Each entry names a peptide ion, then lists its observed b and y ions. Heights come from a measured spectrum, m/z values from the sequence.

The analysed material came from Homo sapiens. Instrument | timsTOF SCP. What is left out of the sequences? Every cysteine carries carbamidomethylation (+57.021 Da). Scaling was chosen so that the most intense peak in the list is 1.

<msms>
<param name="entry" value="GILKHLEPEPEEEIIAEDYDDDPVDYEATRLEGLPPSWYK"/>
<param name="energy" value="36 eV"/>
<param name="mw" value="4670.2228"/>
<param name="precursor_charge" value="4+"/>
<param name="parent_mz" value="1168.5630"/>
<mz_values>964.504 864.464 444.769 686.859 751.380 1103.549 791.477 905.462 777.393 899.983 662.435 807.922 1061.036</mz_values>
<intensity_values>1.00 0.98 0.91 0.84 0.80 0.77 0.65 0.63 0.58 0.54 0.38 0.35 0.26</intensity_values>
<assignment>"b17++" "b15++" "b8++" "b12++" "b13++" "b19++" "b7" "y15++" "y6" "b16++" "b6" "b14++" "y18++"</assignment>
</msms>

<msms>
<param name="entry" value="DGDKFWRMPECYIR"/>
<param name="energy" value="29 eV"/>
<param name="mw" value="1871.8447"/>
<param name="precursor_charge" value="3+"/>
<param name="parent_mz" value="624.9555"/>
<mz_values>563.246 416.178 655.810 729.344 518.737 562.771 611.297 419.200 850.905 451.266 837.392 968.433 793.392 453.217 1036.467</mz_values>
<intensity_values>1.00 0.91 0.86 0.86 0.85 0.85 0.84 0.82 0.77 0.59 0.54 0.53 0.47 0.41 0.16</intensity_values>
<assignment>"b5" "b4" "y9++" "y10++" "b8++" "y8++" "y4" "y6++" "y12++" "y3" "y6" "y7" "y11++" "b7++" "b8"</assignment>
</msms>

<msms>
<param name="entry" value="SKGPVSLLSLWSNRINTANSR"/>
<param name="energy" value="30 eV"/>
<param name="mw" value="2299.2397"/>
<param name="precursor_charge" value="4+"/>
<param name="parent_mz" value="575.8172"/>
<mz_values>447.231 716.376 659.834 662.322 759.892 566.794 523.279 775.406 548.279 262.151 869.509 376.194 556.309 669.393</mz_values>
<intensity_values>1.00 0.89 0.85 0.65 0.59 0.57 0.42 0.31 0.28 0.24 0.22 0.20 0.19 0.19</intensity_values>
<assignment>"y4" "y12++" "y11++" "y6" "y13++" "y10++" "y9++" "y7" "y5" "y2" "b9" "y3" "b6" "b7"</assignment>
</msms>

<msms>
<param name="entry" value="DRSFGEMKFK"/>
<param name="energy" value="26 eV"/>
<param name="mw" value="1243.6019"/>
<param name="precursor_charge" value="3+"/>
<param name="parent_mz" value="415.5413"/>
<mz_values>563.257 422.276 277.162 565.295 294.181 272.135 359.167 692.300 553.317 506.236 739.381 682.359</mz_values>
<intensity_values>1.00 0.61 0.61 0.39 0.39 0.37 0.32 0.32 0.31 0.22 0.16 0.14</intensity_values>
<assignment>"b5" "y3" "y4++" "y9++" "y2" "b2" "b3" "b6" "y4" "b4" "y6" "y5"</assignment>
</msms>

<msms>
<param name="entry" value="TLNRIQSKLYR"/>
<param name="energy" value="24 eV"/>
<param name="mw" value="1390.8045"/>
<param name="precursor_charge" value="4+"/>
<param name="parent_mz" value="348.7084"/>
<mz_values>338.182 451.266 532.322 666.393 485.283 589.344 794.452 579.361</mz_values>
<intensity_values>1.00 1.00 0.64 0.61 0.59 0.47 0.44 0.33</intensity_values>
<assignment>"y2" "y3" "y8++" "y5" "b4" "y9++" "y6" "y4"</assignment>
</msms>

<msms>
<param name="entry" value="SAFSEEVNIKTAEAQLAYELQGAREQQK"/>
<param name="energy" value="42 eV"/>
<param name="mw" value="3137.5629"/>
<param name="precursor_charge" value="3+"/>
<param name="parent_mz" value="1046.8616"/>
<mz_values>529.291 472.749 703.844 675.344 1017.516 1195.127 651.262 803.391 522.219 895.452 750.330 306.145 866.952 532.273 944.491 393.177 864.373 966.992 816.432 977.457</mz_values>
<intensity_values>1.00 0.91 0.88 0.79 0.69 0.64 0.62 0.56 0.48 0.44 0.43 0.42 0.40 0.36 0.25 0.22 0.22 0.22 0.21 0.10</intensity_values>
<assignment>"y9++" "y8++" "b13++" "y11++" "y18++" "y21++" "b6" "b15++" "b5" "b17++" "b7" "b3" "y15++" "y4" "y8" "b4" "b8" "y17++" "y7" "b9"</assignment>
</msms>

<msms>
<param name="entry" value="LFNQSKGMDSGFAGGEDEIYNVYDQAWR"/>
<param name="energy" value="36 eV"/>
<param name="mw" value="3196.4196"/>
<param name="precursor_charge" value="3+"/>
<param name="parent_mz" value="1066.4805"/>
<mz_values>906.450 607.783 992.441 943.421 469.230 675.321 720.832 590.293 560.294 1214.559 1319.574 432.235 692.322 937.453 1073.973 503.261 1051.496 935.899 838.384 749.343 361.198 1180.529 907.903 871.378 375.203 879.392</mz_values>
<intensity_values>1.00 0.80 0.78 0.74 0.65 0.65 0.64 0.59 0.58 0.53 0.52 0.51 0.51 0.51 0.48 0.45 0.45 0.40 0.39 0.36 0.35 0.33 0.27 0.24 0.21 0.20</intensity_values>
<assignment>"b8" "y9++" "b19++" "y16++" "y7++" "y5" "b14++" "b5" "y4" "y9" "b24++" "y3" "b13++" "y7" "b20++" "b4" "y8" "b18++" "y6" "b15++" "y2" "b22++" "y15++" "b17++" "b3" "y14++"</assignment>
</msms>

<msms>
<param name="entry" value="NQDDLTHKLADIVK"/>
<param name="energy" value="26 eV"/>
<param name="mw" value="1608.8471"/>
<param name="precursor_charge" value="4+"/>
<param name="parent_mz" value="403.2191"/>
<mz_values>246.181 658.413 462.287 474.292 545.329 359.265 786.508</mz_values>
<intensity_values>1.00 0.96 0.91 0.71 0.56 0.51 0.33</intensity_values>
<assignment>"y2" "y6" "y8++" "y4" "y5" "y3" "y7"</assignment>
</msms>

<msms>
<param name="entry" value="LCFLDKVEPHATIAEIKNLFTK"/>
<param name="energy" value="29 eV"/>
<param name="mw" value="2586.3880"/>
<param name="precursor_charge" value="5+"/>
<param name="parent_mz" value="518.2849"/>
<mz_values>750.451 791.951 743.425 274.122 620.313 622.356 248.160 421.190 706.356 395.229 508.313 375.729</mz_values>
<intensity_values>1.00 0.95 0.77 0.64 0.63 0.53 0.45 0.45 0.43 0.40 0.30 0.11</intensity_values>
<assignment>"y6" "y14++" "y13++" "b2" "b10++" "y5" "y2" "b3" "b12++" "y3" "y4" "y6++"</assignment>
</msms>

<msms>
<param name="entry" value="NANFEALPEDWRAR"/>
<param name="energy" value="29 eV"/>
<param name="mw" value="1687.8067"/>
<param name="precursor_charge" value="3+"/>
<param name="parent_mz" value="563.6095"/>
<mz_values>557.294 294.672 752.371 621.815 465.233 695.349 588.336 703.363 521.775 787.889 300.130 416.707 647.278 246.156 352.185 447.199 402.257 1113.580 929.459 832.406 1042.543 757.855</mz_values>
<intensity_values>1.00 0.69 0.45 0.44 0.37 0.35 0.34 0.31 0.29 0.28 0.26 0.22 0.22 0.21 0.21 0.20 0.18 0.17 0.13 0.12 0.12 0.03</intensity_values>
<assignment>"y9++" "y4++" "y12++" "y10++" "y7++" "y11++" "y4" "y5" "y8++" "y13++" "b3" "y6++" "b6" "y2" "y5++" "b4" "y3" "y9" "y7" "y6" "y8" "b13++"</assignment>
</msms>

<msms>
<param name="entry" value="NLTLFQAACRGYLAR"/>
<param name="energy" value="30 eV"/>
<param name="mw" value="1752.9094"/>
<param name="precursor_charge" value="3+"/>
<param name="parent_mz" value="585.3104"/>
<mz_values>763.898 656.833 713.375 583.298 579.325 359.240 588.303 329.182 754.888 519.269 820.440</mz_values>
<intensity_values>1.00 0.68 0.60 0.51 0.41 0.40 0.31 0.28 0.28 0.27 0.13</intensity_values>
<assignment>"y13++" "y11++" "y12++" "y10++" "y5" "y3" "b10++" "b3" "b13++" "y9++" "y14++"</assignment>
</msms>